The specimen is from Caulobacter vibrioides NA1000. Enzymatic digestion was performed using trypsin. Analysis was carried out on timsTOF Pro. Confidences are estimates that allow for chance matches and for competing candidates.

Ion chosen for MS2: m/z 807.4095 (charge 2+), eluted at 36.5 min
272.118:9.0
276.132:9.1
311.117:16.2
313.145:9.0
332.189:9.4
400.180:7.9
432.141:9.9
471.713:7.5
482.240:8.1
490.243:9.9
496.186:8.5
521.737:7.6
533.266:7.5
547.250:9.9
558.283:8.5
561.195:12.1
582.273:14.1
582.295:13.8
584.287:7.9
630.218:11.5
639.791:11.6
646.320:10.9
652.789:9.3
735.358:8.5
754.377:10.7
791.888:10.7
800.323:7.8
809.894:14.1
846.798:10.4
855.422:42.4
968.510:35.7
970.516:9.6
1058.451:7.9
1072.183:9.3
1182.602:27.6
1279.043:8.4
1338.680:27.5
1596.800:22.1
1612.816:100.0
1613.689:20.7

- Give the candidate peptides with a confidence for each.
  FQGVDVLTTASYANK [0.99]

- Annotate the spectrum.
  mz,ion
855.422,y8
968.510,y9
1182.602,y11
1338.680,y13
582.295,y5
646.320,b6
754.377,y7
547.250,b5
332.189,y3
276.132,b2